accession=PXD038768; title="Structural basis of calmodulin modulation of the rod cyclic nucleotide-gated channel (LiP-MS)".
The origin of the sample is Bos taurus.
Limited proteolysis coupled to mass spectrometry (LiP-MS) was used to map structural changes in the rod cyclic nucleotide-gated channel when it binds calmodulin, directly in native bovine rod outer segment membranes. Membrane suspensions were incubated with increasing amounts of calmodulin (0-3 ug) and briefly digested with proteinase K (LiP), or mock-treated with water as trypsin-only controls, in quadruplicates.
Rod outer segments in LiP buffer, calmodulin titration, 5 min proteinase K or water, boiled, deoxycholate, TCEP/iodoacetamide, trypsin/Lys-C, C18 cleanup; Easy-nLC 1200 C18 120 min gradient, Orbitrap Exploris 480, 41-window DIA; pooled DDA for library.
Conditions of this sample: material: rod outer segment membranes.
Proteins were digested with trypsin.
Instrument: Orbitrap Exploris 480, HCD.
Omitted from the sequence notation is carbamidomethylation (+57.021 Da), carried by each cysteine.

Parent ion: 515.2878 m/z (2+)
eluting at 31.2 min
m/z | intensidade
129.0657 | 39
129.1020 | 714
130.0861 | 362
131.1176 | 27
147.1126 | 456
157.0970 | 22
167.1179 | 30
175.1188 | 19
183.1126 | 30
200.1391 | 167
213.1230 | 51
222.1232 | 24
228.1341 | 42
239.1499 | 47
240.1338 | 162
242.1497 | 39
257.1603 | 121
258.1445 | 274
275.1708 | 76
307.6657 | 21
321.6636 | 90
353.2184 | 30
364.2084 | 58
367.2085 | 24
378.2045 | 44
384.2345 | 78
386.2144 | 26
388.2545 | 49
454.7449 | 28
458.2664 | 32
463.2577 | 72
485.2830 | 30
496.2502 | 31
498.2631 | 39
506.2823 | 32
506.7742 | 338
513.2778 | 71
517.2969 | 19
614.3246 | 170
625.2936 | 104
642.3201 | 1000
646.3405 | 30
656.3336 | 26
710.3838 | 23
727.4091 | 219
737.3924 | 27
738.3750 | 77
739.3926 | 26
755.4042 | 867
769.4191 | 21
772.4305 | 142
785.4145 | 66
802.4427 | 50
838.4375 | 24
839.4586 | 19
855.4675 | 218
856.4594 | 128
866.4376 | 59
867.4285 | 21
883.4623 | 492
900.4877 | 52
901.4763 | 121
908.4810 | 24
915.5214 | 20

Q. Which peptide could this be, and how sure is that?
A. NLREELQK
Match confidence: 99%

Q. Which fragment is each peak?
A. y1-18 at 129.1020 | y1-17 at 130.0861 | y1 at 147.1126 | a2 at 200.1391 | b2 at 228.1341 | int LQ at 242.1497 | y2-18 at 257.1603 | y2-17 at 258.1445 | y2 at 275.1708 | b5^2 at 321.6636 | b3-17 at 367.2085 | b6^2 at 378.2045 | b3 at 384.2345 | y3 at 388.2545 | y7^2 at 458.2664 | a4 at 485.2830 | b4-17 at 496.2502 | parent-18^2 at 506.2823 | parent-17^2 at 506.7742 | b4 at 513.2778 | y4 at 517.2969 | a5 at 614.3246 | b5-17 at 625.2936 | b5 at 642.3201 | y5 at 646.3405 | a6 at 727.4091 | b6-18 at 737.3924 | b6-17 at 738.3750 | b6 at 755.4042 | y6-17 at 785.4145 | y6 at 802.4427 | a7 at 855.4675 | b7-17 at 866.4376 | b7 at 883.4623 | y7 at 915.5214

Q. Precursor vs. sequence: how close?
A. Calculation gives m/z 515.2880, hence an error of -0.4 ppm.

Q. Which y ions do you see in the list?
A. y1, y2, y3, y4, y5, y6 and y7.

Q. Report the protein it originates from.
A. Regulator of G-protein signaling 9-binding protein (RGS9BP, Q8MJG0), residues 35 to 42.

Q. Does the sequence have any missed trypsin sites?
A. 1 altogether: after R3.